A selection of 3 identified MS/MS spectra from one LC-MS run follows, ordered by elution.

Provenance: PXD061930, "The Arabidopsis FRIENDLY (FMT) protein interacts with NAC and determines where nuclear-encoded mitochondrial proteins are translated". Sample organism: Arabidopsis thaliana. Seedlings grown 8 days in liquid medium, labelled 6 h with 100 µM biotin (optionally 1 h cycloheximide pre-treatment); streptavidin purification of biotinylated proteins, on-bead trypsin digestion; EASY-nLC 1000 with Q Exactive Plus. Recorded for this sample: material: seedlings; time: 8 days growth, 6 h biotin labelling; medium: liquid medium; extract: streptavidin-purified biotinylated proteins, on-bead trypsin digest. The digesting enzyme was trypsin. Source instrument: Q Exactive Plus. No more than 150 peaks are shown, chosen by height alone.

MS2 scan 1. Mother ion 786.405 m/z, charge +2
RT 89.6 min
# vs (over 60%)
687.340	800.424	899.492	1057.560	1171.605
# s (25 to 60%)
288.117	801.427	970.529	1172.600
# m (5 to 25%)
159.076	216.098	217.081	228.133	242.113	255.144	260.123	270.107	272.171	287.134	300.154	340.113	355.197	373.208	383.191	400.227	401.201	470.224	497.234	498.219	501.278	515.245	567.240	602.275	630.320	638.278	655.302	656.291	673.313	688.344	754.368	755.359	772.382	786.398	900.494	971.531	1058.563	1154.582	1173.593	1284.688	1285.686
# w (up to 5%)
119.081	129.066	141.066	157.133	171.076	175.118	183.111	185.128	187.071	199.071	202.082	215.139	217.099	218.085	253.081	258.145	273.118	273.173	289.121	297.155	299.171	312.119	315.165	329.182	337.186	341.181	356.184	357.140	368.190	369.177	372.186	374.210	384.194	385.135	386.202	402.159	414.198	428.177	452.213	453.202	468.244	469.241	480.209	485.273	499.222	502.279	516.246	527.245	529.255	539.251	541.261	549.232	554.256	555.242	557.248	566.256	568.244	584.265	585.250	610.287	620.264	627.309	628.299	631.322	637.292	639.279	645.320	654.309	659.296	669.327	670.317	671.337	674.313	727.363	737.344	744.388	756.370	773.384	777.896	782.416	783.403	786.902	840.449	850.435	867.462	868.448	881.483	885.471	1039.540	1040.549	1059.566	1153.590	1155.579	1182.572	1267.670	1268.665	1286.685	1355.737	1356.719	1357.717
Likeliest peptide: TN[Deamidated]ALNSAVLGETQPR, highly likely
Chemical formula: C65H110N20O25 | Calculated mass: 1570.7951 Da | Backbone bonds with an ion: 13 of 14
Peak assignments: 175.118 = y1, 272.171 = y2, 400.227 = y3, 501.278 = y4, 630.320 = y5, 687.340 = y6, 800.424 = y7, 899.492 = y8, 970.529 = y9, 1057.560 = y10, 1171.605 = y11, 1284.688 = y12, 217.081 = b2, 288.117 = b3, 401.201 = b4, 515.245 = b5, 602.275 = b6, 673.313 = b7, 772.382 = b8, 885.471 = b9, 255.144 = y2-NH3, 669.327 = y6-H2O, 670.317 = y6-NH3, 782.416 = y7-H2O, 783.403 = y7-NH3, 881.483 = y8-H2O, 1153.590 = y11-H2O, 1267.670 = y12-NH3, 727.363 = y14-NH3^2+, 199.071 = b2-H2O, 270.107 = b3-H2O, 383.191 = b4-H2O, 497.234 = b5-H2O, 498.219 = b5-NH3, 584.265 = b6-H2O, 585.250 = b6-NH3, 655.302 = b7-H2O, 656.291 = b7-NH3, 754.368 = b8-H2O, 755.359 = b8-NH3, 867.462 = b9-H2O, 260.123 = a3, 373.208 = a4, 645.320 = a7, 744.388 = a8, 777.896 = prec-NH3^2+, 786.398 = prec^2+, 141.066 = int. SA-H2O, 157.133 = int. AL-CO, 159.076 = int. SA, 185.128 = int. AL, 187.071 = int. N[Deamidated]A, 202.082 = int. NS, 228.133 = int. LN, 258.145 = int. SAV, 273.118 = int. NSA, 297.155 = int. LNS-H2O, 299.171 = int. ALN, 300.154 = int. N[Deamidated]AL, 315.165 = int. LNS, 372.186 = int. NSAV, 386.202 = int. ALNS, 414.198 = int. N[Deamidated]ALN, 218.085 = b2 isotope, 273.173 = y2 isotope, 289.121 = b3 isotope, 374.210 = a4 isotope, 384.194 = b4-H2O isotope, 499.222 = b5-NH3 isotope, 502.279 = y4 isotope, 516.246 = b5 isotope, 631.322 = y5 isotope, 674.313 = b7 isotope, 688.344 = y6 isotope, 773.384 = b8 isotope, 786.902 = prec^2+ isotope, 801.427 = y7 isotope, 900.494 = y8 isotope, 971.531 = y9 isotope, 1058.563 = y10 isotope, 1059.566 = y10 2nd isotope, 1172.600 = y11 isotope, 1173.593 = y11 2nd isotope, 1268.665 = y12-NH3 isotope, 1285.686 = y12 isotope, 1286.685 = y12 2nd isotope

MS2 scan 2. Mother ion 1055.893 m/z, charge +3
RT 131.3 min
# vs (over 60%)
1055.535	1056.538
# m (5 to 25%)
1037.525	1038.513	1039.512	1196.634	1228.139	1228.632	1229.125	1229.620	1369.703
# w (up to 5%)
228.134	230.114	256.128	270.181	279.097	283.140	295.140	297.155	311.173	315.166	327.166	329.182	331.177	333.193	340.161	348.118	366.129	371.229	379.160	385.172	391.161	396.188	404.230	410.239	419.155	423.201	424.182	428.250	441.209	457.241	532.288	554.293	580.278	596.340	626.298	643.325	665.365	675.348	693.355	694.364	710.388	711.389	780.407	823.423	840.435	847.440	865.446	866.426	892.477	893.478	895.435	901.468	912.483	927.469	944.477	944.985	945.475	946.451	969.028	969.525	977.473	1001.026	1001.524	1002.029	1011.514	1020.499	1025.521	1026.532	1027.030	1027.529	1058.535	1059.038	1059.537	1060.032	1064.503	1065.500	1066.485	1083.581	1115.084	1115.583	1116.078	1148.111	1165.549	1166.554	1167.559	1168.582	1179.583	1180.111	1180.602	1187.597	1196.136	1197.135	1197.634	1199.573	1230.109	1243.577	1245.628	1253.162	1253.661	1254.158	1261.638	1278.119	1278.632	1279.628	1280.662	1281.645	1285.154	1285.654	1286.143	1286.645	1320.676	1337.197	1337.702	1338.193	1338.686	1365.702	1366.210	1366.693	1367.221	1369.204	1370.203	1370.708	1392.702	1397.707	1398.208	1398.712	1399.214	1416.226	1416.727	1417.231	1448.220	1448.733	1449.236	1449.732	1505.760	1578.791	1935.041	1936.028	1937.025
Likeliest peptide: GVITGPANPEIDISAGNLLEEGSLREPLM[Oxidation]R as its M+1 isotope, highly likely
Chemical formula: C135H226N38O47S | Calculated mass: 3163.6183 Da | Backbone bonds with an ion: 15 of 29
Peak assignments: 532.288 = y4, 331.177 = y5^2+, 865.446 = y15^2+, 944.477 = y17^2+, 1001.026 = y18^2+, 1058.535 = y19^2+, 1115.084 = y20^2+, 1179.583 = y21^2+, 1228.139 = y22^2+, 1285.154 = y23^2+, 1320.676 = y24^2+, 1369.204 = y25^2+, 1397.707 = y26^2+, 1448.220 = y27^2+, 270.181 = b3, 371.229 = b4, 428.250 = b5, 596.340 = b7, 710.388 = b8, 1365.702 = b27^2+, 643.325 = y5-H2O, 912.483 = y17-CH4SO^2+, 969.028 = y18-CH4SO^2+, 1196.136 = y22-CH4SO^2+, 1337.197 = y25-CH4SO^2+, 1416.226 = y27-CH4SO^2+, 410.239 = b5-H2O, 693.355 = b8-NH3, 694.364 = b8-NH3 isotope, 711.389 = b8 isotope, 944.985 = y17^2+ isotope, 969.525 = y18-CH4SO^2+ isotope, 1001.524 = y18^2+ isotope, 1002.029 = y18^2+ 2nd isotope, 1059.038 = y19^2+ isotope, 1059.537 = y19^2+ 2nd isotope, 1060.032 = y19^2+ 3rd isotope, 1115.583 = y20^2+ isotope, 1116.078 = y20^2+ 2nd isotope, 1196.634 = y22-CH4SO^2+ isotope, 1197.135 = y22-CH4SO^2+ 2nd isotope, 1197.634 = y22-CH4SO^2+ 3rd isotope, 1228.632 = y22^2+ isotope, 1229.125 = y22^2+ 2nd isotope, 1229.620 = y22^2+ 3rd isotope, 1285.654 = y23^2+ isotope, 1337.702 = y25-CH4SO^2+ isotope, 1338.193 = y25-CH4SO^2+ 2nd isotope, 1338.686 = y25-CH4SO^2+ 3rd isotope, 1366.210 = b27^2+ isotope, 1369.703 = y25^2+ isotope, 1370.203 = y25^2+ 2nd isotope, 1370.708 = y25^2+ 3rd isotope, 1398.208 = y26^2+ isotope, 1398.712 = y26^2+ 2nd isotope, 1399.214 = y26^2+ 3rd isotope, 1416.727 = y27-CH4SO^2+ isotope, 1417.231 = y27-CH4SO^2+ 2nd isotope, 1448.733 = y27^2+ isotope, 1449.236 = y27^2+ 2nd isotope, 1449.732 = y27^2+ 3rd isotope

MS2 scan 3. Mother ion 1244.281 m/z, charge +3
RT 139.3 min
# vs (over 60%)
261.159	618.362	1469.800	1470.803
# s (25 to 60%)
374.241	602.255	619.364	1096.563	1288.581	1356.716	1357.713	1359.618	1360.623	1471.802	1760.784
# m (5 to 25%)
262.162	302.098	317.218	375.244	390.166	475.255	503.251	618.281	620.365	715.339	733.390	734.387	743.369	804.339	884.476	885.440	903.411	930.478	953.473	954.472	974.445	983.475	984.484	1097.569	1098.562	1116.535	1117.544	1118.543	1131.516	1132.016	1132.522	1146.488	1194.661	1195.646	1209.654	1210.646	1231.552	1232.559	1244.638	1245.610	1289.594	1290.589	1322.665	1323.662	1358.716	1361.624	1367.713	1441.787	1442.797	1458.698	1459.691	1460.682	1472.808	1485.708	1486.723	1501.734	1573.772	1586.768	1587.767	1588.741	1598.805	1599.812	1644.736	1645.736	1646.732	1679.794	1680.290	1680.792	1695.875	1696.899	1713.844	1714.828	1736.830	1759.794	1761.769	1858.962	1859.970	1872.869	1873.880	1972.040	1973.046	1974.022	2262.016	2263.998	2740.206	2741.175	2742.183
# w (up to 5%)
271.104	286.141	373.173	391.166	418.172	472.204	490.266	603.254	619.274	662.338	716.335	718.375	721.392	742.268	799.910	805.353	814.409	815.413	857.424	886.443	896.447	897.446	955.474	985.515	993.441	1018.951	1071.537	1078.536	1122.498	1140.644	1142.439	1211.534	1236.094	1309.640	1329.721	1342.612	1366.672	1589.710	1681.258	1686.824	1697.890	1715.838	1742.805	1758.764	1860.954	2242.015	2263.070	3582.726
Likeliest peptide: IFLPDGLLDRSEIPEYLN[Deamidated]GEVAGDYGYDPFGLGK, highly likely
Chemical formula: C172H252N38O55 | Calculated mass: 3729.8090 Da | Backbone bonds with an ion: 19 of 33
Peak assignments: 317.218 = y3, 618.362 = y6, 733.390 = y7, 896.447 = y8, 953.473 = y9, 1116.535 = y10, 1231.552 = y11, 1288.581 = y12, 1359.618 = y13, 1458.698 = y14, 1644.736 = y16, 1759.794 = y17, 1872.869 = y18, 2262.016 = y21, 1131.516 = y21^2+, 261.159 = b2, 374.241 = b3, 1140.644 = b10, 1356.716 = b12, 1469.800 = b13, 1695.875 = b15, 1858.962 = b16, 1972.040 = b17, 1342.612 = y13-NH3, 1122.498 = y21-H2O^2+, 1209.654 = b11-H2O, 286.141 = int. DGL, 302.098 = int. N[Deamidated]GE, 390.166 = int. PEY, 503.251 = int. IPEY, 618.281 = int. PEYLN[Deamidated], 262.162 = b2 isotope, 375.244 = b3 isotope, 391.166 = int. PEY isotope, 619.364 = y6 isotope, 620.365 = y6 2nd isotope, 734.387 = y7 isotope, 897.446 = y8 isotope, 954.472 = y9 isotope, 955.474 = y9 2nd isotope, 1117.544 = y10 isotope, 1118.543 = y10 2nd isotope, 1132.016 = y21^2+ isotope, 1132.522 = y21^2+ 2nd isotope, 1210.646 = b11-H2O isotope, 1232.559 = y11 isotope, 1289.594 = y12 isotope, 1290.589 = y12 2nd isotope, 1357.713 = b12 isotope, 1358.716 = b12 2nd isotope, 1360.623 = y13 isotope, 1361.624 = y13 2nd isotope, 1459.691 = y14 isotope, 1460.682 = y14 2nd isotope, 1470.803 = b13 isotope, 1471.802 = b13 2nd isotope, 1472.808 = b13 3rd isotope, 1645.736 = y16 isotope, 1646.732 = y16 2nd isotope, 1760.784 = y17 isotope, 1859.970 = b16 isotope, 1873.880 = y18 isotope, 1973.046 = b17 isotope